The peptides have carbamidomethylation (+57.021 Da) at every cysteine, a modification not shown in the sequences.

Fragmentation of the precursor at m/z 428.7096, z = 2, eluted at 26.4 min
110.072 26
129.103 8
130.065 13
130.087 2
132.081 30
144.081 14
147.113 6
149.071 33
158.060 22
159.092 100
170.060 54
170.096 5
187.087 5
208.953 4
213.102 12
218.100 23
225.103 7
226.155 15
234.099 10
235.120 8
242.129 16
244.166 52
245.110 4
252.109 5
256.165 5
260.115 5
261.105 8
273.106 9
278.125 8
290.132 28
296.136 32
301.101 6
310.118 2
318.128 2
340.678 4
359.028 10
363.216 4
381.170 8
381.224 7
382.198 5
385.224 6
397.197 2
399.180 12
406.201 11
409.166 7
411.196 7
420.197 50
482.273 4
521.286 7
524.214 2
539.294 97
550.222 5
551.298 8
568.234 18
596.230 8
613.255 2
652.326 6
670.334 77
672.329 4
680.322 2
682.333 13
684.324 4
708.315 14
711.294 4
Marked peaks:
147.113  y1
244.166  y2
381.224  y3
482.273  y4
539.294  y5
670.334  y6
318.128  b2
613.255  b5
129.103  y1-H2O
130.087  y1-NH3
226.155  y2-H2O
363.216  y3-H2O
521.286  y5-H2O
652.326  y6-H2O
290.132  a2
420.197  precursor-NH3^2
235.120  internal HP
278.125  internal GTH-H2O
296.136  internal GTH
110.072  Imm-H
159.092  Imm-W
Leading candidate: WMGTHPK (0.99)
Modified residues: none
Precursor error: -1.7 ppm
Protein match: tRNA-splicing endonuclease subunit Sen15 (TSEN15, Q8WW01)
Organism: Homo sapiens
Order not shown by the fragments: none

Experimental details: Organism of origin: Homo sapiens. Fragmentation mode: HCD.